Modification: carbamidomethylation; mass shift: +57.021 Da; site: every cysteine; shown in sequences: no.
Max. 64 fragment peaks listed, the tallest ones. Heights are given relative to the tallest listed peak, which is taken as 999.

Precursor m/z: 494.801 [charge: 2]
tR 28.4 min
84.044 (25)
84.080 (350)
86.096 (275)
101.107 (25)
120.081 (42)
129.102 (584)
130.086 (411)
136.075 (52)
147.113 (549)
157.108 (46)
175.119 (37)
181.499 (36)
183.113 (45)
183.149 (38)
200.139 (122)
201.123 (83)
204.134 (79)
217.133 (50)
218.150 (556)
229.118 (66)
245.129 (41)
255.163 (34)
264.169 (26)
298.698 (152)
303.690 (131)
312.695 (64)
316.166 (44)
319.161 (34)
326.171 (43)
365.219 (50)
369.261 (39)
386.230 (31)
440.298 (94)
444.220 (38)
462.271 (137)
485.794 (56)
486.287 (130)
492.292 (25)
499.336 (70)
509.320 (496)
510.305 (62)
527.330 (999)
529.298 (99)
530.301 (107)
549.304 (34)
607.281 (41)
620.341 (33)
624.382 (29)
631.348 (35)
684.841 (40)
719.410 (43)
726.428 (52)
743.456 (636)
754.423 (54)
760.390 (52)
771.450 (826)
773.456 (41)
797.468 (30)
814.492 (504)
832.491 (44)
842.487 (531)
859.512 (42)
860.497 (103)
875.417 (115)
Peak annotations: y1 +K at 147.113, y2 +A at 218.150, y3 +F at 365.219, y4 +P at 462.271, y5 +S at 549.304, y6 +A at 620.341, y7 +V at 719.410, y8 +I at 832.491, b3 +RIV at 369.261, b4 +A at 440.298, b5 +S at 527.330, b5++ at 264.169, b6 +P at 624.382, b6++ at 312.695, b7 +F at 771.450, b7++ at 386.230, b8 +A at 842.487, y1-H2O at 129.102, y1-NH3 at 130.086, y2-H2O at 200.139, y2-NH3 at 201.123, b5-H2O at 509.320, b5-NH3 at 510.305, b5-H2O++ at 255.163, b6-H2O++ at 303.690, b7-NH3 at 754.423, a5 at 499.336, a7 at 743.456, a8 at 814.492, parent-H2O++ at 485.794, parent-NH3++ at 486.287, internal-PF-CO at 217.133, internal-PF at 245.129, internal-PFA at 316.166, imm K-NH3 at 84.080, imm L/I at 86.096, imm K at 101.107, imm F at 120.081
Top hit: RIVASPFAK (prob. 99%)
Chemical formula: C46H77N13O11 | Calculated mass: 987.5866 Da | Cleavages seen: 8 of 8 | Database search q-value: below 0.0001 | From protein: Dihydrolipoamide acetyltransferase component of pyruvate dehydrogenase complex (KIW84_065047, A0A9D5A927) | Protein positions: 179-187 | Order not fixed by the main ion series: none

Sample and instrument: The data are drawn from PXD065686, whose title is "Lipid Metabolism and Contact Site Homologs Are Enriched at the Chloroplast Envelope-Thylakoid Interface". Material from Lathyrus oleraceus was analysed. Recorded for this sample: material: chloroplast membrane fraction; extract: sucrose gradient membrane fraction, in-gel tryptic digest. Proteins were cut into peptides with trypsin. What were the spectra measured on? Orbitrap Eclipse.